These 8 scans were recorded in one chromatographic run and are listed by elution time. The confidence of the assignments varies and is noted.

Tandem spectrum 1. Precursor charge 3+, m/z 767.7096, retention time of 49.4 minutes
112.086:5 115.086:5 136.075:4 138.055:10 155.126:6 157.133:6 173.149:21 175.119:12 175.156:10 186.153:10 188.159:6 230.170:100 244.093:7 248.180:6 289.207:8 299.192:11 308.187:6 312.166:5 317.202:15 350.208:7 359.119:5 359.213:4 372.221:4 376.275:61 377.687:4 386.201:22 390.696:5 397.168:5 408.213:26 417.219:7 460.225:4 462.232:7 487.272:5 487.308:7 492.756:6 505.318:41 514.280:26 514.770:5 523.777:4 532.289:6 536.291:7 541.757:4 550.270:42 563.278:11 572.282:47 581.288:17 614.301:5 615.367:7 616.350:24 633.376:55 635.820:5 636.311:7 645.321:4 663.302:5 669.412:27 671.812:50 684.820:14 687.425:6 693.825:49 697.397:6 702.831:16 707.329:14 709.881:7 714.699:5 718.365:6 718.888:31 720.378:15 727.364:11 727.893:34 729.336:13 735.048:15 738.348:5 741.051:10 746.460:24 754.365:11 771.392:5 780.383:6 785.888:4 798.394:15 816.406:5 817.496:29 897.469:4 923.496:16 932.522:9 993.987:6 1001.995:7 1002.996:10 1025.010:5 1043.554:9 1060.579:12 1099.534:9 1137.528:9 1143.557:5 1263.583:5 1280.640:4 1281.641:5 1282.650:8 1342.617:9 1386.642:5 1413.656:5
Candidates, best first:
  (tmt)-STS(ph)RGDVNDQDAIQEK(tmt): low, 50%
  (tmt)-S(ph)TSRGDVNDQDAIQEK(tmt): very low, 30%
  (tmt)-ST(ph)SRGDVNDQDAIQEK(tmt): very low, 20%
Too few site-determining ions to place the modification firmly.
Organism: Homo sapiens
Peak identities for the leading candidate:
R-NH3 immonium 112.09
tag ion 230.17
a1 289.21
y3-H2O++ 308.19
b1 317.20
int(DQD) 359.12
y1 376.28
b6-H3PO4++ 408.21
b3-H3PO4 487.27
y2-H2O 487.31
y2 505.32
b8-H3PO4++ 514.77
b9-H3PO4++ 572.28
y3-H2O 615.37
y3-NH3 616.35
y3 633.38
b10-H3PO4++ 636.31
b11-H3PO4++ 693.83
precursor-H3PO4+++ 735.05
y4 746.46
b13-H3PO4++ 785.89
y5 817.50
y6 932.52
y7-NH3 1043.55
y7 1060.58
b9-H3PO4 1143.56
b11-H3PO4 1386.64

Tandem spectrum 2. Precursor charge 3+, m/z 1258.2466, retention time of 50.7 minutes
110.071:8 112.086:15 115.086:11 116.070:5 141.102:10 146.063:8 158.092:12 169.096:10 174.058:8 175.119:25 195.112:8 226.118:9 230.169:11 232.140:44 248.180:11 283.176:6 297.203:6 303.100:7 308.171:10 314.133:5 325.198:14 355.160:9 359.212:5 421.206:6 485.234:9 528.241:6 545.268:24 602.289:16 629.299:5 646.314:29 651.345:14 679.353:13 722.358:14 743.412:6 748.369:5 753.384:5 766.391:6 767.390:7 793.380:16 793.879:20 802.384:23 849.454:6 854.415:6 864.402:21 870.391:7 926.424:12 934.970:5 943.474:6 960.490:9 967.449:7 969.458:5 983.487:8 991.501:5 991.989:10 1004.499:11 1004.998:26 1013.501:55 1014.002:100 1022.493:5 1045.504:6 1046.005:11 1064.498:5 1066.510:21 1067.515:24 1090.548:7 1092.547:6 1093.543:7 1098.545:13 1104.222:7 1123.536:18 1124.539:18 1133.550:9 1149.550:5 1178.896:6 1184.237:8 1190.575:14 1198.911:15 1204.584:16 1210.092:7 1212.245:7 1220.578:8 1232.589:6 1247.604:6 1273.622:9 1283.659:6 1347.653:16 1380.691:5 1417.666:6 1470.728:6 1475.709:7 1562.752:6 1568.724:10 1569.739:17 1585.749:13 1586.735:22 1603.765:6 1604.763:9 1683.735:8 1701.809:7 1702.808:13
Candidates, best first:
  (ac)-MEPAPARS(ph)PRPQQDPARPQEPTM(ox)PPPETPSEGR: fairly high, 90%
PTMs: acetylation on the N-terminus, phosphorylation on S8 and oxidation on M23; Elemental formula: C155H247N48O56PS2; Calculated mass: 3771.7135 Da; Backbone bonds with an ion: 11 of 32; Organism: Homo sapiens
Peak identities:
R-NH3 immonium 112.09
a1 146.06
y1-NH3 158.09
b1 174.06
y1 175.12
y2 232.14
b2 303.10
int(PSE) 314.13
int(PAR) 325.20
int(PQE) 355.16
int(PPPE) 421.21
y9++ 485.23
y5-NH3 528.24
y5 545.27
y6-NH3 629.30
y6 646.31
int(PARPQE) 679.35
int(PRPQQD) 722.36
b14-H3PO4++ 793.38
b14-H3PO4++ isotope 793.88
y8-H2O 854.42
b8-H3PO4 864.40
b16++ 926.42
y9 969.46
y19-CH4SO++ 1013.50
y19-CH4SO++ isotope 1014.00
y19++ 1045.50
y19++ isotope 1046.01
y10 1066.51
y10 isotope 1067.52
y11-CH4SO 1149.55
y13-CH4SO 1347.65
b13-H3PO4 1470.73
b13 1568.72
b13 isotope 1569.74
b14-H3PO4 1585.75
y15-CH4SO 1604.76
b14 1683.74
y16-CH4SO 1701.81
y16-CH4SO isotope 1702.81

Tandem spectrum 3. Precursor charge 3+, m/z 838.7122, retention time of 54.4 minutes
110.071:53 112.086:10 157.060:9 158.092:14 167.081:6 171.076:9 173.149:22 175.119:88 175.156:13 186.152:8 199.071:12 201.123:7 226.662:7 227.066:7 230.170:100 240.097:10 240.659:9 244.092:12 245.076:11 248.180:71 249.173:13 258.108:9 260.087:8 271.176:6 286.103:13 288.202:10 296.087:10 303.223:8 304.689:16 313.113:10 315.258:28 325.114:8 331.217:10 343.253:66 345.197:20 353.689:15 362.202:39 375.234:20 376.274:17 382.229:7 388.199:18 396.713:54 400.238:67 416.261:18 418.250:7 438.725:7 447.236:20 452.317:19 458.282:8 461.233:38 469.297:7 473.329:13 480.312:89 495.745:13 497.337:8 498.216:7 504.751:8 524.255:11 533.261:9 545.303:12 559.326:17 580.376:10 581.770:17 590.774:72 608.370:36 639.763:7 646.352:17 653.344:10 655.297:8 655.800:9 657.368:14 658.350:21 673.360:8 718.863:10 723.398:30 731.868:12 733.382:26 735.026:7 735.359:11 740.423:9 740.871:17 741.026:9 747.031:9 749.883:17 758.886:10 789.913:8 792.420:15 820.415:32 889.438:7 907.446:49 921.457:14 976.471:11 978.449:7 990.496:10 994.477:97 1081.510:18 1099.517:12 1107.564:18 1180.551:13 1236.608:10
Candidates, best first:
  (tmt)-IHQDS(ph)ESGDELSSSSTEQIR: high, 98%
PTMs: a TMT 6/10/11-plex tag on the N-terminus and phosphorylation on S5; Elemental formula: C95[13C]4H162N28[15N]O45P; Calculated mass: 2513.1122 Da; Backbone bonds with an ion: 15 of 19; Organism: Homo sapiens
Peak identities:
H immonium 110.07
R-NH3 immonium 112.09
y1-NH3 158.09
y1 175.12
int(LS) 201.12
int(DE-H2O) 227.07
tag ion 230.17
int(EQ-H2O) 240.10
b2++ 240.66
int(QD) 244.09
int(DE) 245.08
int(EQ) 258.11
int(SGD) 260.09
y2-NH3 271.18
y2 288.20
b3++ 304.69
a1 315.26
b1 343.25
b4-NH3++ 353.69
b4++ 362.20
b5-H3PO4++ 396.71
y3 416.26
a2 452.32
b6-H3PO4++ 461.23
b2 480.31
b7-H3PO4++ 504.75
b8-H3PO4++ 533.26
y4 545.30
a3 580.38
b9-H3PO4++ 590.77
b3 608.37
b9++ 639.76
y5 646.35
b10-H3PO4++ 655.30
b10-H3PO4++ isotope 655.80
b4 723.40
y6 733.38
b5-H3PO4 792.42
y7 820.42
y8-H2O 889.44
y8 907.45
b6-H3PO4 921.46
y9-H2O 976.47
y9 994.48
y10 1107.56
b9-H3PO4 1180.55
y11 1236.61

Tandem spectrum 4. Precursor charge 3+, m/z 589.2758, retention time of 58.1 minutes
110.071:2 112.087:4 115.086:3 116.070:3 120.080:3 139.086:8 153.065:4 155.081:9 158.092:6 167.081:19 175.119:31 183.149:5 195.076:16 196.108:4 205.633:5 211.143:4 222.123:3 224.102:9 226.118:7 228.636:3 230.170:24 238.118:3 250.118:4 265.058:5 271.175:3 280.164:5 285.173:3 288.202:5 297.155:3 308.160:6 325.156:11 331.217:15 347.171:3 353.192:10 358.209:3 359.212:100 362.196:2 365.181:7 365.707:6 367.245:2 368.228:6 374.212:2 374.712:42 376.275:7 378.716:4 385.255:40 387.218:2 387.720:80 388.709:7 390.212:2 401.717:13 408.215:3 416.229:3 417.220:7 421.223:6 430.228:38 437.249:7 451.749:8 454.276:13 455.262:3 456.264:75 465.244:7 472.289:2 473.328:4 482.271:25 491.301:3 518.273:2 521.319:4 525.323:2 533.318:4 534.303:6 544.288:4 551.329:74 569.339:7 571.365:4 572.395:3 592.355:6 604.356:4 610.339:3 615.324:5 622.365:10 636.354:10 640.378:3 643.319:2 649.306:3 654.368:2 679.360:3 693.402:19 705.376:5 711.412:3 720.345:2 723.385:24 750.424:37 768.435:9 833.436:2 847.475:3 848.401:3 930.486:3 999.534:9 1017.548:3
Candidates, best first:
  (tmt)-EPPTS(ph)PGAAPS(ph)PLR: fairly high, 90%
  (tmt)-EPPT(ph)SPGAAPS(ph)PLR: very low, 5%
Too few site-determining ions to place the modification firmly.
PTMs: a TMT 6/10/11-plex tag on the N-terminus, phosphorylation on S5 and phosphorylation on S11; Elemental formula: C68[13C]4H119N18[15N]O28P2; Calculated mass: 1764.8052 Da; Backbone bonds with an ion: 9 of 13; Organism: Homo sapiens
Peak identities for the leading candidate:
R-NH3 immonium 112.09
int(PG) 155.08
y1-NH3 158.09
y1 175.12
int(PL-CO) 183.15
int(PL) 211.14
int(PGA) 226.12
tag ion 230.17
int(S(ph)P) 265.06
y2-NH3 271.18
y2 288.20
int(PGAA) 297.16
y5++ 325.16
a1 331.22
b1 359.21
y3-H2O 367.25
y3-NH3 368.23
y3 385.26
y4-H3PO4 454.28
b2 456.26
a3 525.32
y5-H3PO4 551.33
y6-H3PO4 622.37
b4-H2O 636.35
y5 649.31
b4 654.37
y7-H3PO4 693.40
y6 720.35
b5-H3PO4 723.39
y8-H3PO4 750.42
y9-H3PO4 847.48
y8 848.40

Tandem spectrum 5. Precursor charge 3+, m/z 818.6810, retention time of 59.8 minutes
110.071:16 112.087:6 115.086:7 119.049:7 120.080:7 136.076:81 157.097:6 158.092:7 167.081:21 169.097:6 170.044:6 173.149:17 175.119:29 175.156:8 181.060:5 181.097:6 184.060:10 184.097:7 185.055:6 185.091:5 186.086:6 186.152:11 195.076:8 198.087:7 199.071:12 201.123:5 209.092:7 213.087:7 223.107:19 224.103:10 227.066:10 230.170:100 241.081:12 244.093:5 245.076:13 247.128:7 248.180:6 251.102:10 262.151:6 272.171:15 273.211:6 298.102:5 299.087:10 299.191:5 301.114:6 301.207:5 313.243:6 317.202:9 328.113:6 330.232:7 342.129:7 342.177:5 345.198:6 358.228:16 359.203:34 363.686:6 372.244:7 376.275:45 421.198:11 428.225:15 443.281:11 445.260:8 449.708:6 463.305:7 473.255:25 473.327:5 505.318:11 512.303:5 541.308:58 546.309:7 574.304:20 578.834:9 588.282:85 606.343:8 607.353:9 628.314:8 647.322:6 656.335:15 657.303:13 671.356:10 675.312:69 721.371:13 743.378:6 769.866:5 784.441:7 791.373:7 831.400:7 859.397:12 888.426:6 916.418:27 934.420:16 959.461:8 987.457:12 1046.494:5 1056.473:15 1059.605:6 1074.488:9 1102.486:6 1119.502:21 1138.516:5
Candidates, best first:
  (tmt)-QDDSPSGASYGQDYDLS(ph)PSR: high, 99%
PTMs: a TMT 6/10/11-plex tag on the N-terminus and phosphorylation on S17; Elemental formula: C96[13C]4H150N26[15N]O43P; Calculated mass: 2453.0223 Da; Backbone bonds with an ion: 11 of 19; Organism: Homo sapiens
Peak identities:
R-NH3 immonium 112.09
Y immonium 136.08
int(SP-CO) 157.10
y1-NH3 158.09
int(SP-H2O) 167.08
y1 175.12
int(SP) 185.09
int(GQ) 186.09
int(SY-CO) 223.11
tag ion 230.17
int(QD) 244.09
int(SY) 251.10
y2 262.15
int(GQD) 301.11
a1 330.23
y3-NH3 342.18
b1 358.23
y3 359.20
y4-H3PO4 428.23
a2 445.26
b2 473.26
y5-H3PO4 541.31
b3 588.28
a4 647.32
y6-H3PO4 656.34
b4-H2O 657.30
b4 675.31
a6 831.40
b6 859.40
a7 888.43
b7 916.42
y8-H3PO4 934.42
a8 959.46
b8 987.46
a9 1046.49
b9-H2O 1056.47
b9 1074.49
y10-H3PO4 1119.50

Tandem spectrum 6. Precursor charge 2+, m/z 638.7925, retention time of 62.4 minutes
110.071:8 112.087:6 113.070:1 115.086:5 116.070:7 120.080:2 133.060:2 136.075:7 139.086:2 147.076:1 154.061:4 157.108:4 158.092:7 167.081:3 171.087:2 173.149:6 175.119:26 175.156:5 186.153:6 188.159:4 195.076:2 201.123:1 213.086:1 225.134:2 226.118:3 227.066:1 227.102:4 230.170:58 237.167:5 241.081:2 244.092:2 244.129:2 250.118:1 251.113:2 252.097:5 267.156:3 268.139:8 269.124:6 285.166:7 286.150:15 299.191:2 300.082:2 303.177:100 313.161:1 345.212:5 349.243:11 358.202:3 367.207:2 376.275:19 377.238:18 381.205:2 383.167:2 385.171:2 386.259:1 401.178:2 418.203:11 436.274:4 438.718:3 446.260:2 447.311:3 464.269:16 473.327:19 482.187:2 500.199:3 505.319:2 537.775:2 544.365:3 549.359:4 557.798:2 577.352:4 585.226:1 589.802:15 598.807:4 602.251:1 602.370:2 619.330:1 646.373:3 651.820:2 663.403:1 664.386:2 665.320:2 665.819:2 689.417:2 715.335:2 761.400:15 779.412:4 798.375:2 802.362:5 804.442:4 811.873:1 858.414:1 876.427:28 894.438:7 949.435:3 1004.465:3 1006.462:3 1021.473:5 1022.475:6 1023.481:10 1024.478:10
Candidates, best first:
  (tmt)-FSLS(ph)DDQR: high, 99%
PTMs: a TMT 6/10/11-plex tag on the N-terminus and phosphorylation on S4; Elemental formula: C48[13C]4H83N13[15N]O21P; Calculated mass: 1275.5699 Da; Backbone bonds with an ion: 6 of 7; Organism: Homo sapiens
Peak identities:
R-NH3 immonium 112.09
F immonium 120.08
y1-H2O 157.11
y1-NH3 158.09
y1 175.12
int(SL) 201.12
tag ion 230.17
int(DQ) 244.09
y2-H2O 285.17
y2-NH3 286.15
y2 303.18
a1 349.24
b1 377.24
y3-NH3 401.18
y3 418.20
a2 436.27
b2-H2O 446.26
b2 464.27
a3 549.36
b3 577.35
precursor-H3PO4++ 589.80
y5-H3PO4 602.25
b4-H3PO4 646.37
y6-H3PO4 715.34
b5-H3PO4 761.40
y7-H3PO4 802.36
b6-H3PO4 876.43

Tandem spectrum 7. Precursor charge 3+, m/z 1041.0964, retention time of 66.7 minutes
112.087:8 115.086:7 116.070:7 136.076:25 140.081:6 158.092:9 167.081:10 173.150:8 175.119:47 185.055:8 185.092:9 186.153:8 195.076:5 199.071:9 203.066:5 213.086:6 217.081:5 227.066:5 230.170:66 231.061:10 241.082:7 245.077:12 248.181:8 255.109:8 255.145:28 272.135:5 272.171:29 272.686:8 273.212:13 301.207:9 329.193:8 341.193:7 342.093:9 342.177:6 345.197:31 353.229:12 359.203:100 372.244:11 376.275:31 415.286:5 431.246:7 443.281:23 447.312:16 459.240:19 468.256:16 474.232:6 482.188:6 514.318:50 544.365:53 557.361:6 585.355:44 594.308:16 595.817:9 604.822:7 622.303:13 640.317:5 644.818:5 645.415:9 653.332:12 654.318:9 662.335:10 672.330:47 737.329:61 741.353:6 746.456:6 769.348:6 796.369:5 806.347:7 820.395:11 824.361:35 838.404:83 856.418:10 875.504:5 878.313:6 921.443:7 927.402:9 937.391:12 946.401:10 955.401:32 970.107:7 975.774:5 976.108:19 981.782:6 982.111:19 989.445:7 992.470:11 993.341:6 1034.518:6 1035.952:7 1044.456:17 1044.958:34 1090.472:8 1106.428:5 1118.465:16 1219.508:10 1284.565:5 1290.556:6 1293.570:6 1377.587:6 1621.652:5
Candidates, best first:
  (tmt)-DNYDSMYTASENDRLT(ph)PS(ph)PTDSPR: fairly high, 95%
PTMs: a TMT 6/10/11-plex tag on the N-terminus, phosphorylation on T16 and phosphorylation on S18; Elemental formula: C120[13C]4H192N33[15N]O54P2S; Calculated mass: 3120.2624 Da; Backbone bonds with an ion: 16 of 23; Organism: Homo sapiens
Peak identities:
R-NH3 immonium 112.09
Y immonium 136.08
y1-NH3 158.09
int(SP-H2O) 167.08
y1 175.12
int(DS-H2O) 185.06
int(SP) 185.09
int(SE-H2O) 199.07
int(DS) 203.07
int(SE) 217.08
tag ion 230.17
y2-NH3 255.15
int(DR) 272.14
y2 272.17
y3-H2O 341.19
y3-NH3 342.18
b1 345.20
y3 359.20
a2 431.25
b2 459.24
y4 474.23
a3 594.31
b3 622.30
y6-H2O 654.32
y6 672.33
b4 737.33
y7-H3PO4 741.35
a5 796.37
b5-H2O 806.35
b5 824.36
y8-H3PO4 838.40
a6 927.40
b6-H2O 937.39
b14++ 946.40
b6 955.40
b16-H3PO4++ 1044.46
b16-H3PO4++ isotope 1044.96
a7 1090.47
b7 1118.47
b8 1219.51
b9 1290.56
b10 1377.59

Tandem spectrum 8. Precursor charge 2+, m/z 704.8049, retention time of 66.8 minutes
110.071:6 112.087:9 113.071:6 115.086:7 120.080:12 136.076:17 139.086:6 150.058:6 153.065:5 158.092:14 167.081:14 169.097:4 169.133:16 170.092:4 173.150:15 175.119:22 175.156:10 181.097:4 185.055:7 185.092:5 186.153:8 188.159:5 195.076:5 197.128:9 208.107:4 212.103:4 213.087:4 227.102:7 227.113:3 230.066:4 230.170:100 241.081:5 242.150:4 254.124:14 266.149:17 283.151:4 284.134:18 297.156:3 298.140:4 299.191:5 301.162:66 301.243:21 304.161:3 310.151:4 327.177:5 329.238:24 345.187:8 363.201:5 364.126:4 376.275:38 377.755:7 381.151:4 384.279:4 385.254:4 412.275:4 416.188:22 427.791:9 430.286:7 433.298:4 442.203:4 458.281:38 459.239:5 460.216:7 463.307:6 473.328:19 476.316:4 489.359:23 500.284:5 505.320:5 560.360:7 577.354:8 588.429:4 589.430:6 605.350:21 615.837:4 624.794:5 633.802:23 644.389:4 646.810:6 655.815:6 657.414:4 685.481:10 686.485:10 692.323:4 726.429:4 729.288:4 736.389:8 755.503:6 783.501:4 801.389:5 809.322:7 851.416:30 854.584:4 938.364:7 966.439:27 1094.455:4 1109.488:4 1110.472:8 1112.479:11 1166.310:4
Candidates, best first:
  (tmt)-VEFMDDTS(ph)R: medium, 75%
  (tmt)-VEFMDDT(ph)SR: very low, 25%
Too few site-determining ions to place the modification firmly.
Organism: Homo sapiens
Peak identities for the leading candidate:
R-NH3 immonium 112.09
F immonium 120.08
y1-NH3 158.09
y1 175.12
tag ion 230.17
a1 301.24
b1 329.24
y3-H3PO4 345.19
a2 430.29
b2 458.28
y4-H3PO4 460.22
a3 577.35
b3 605.35
precursor-H3PO4++ 655.82
b4 736.39
b5 851.42
b6 966.44

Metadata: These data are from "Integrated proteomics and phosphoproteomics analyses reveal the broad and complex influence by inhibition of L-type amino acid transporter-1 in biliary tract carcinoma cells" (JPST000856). Sample source (organism): Homo sapiens. The sample: strain: KKU-055; material: biliary tract cancer cells; extract: IMAC phosphopeptide enrichment. Proteolytic enzyme: trypsin. Instrument of acquisition: Q Exactive.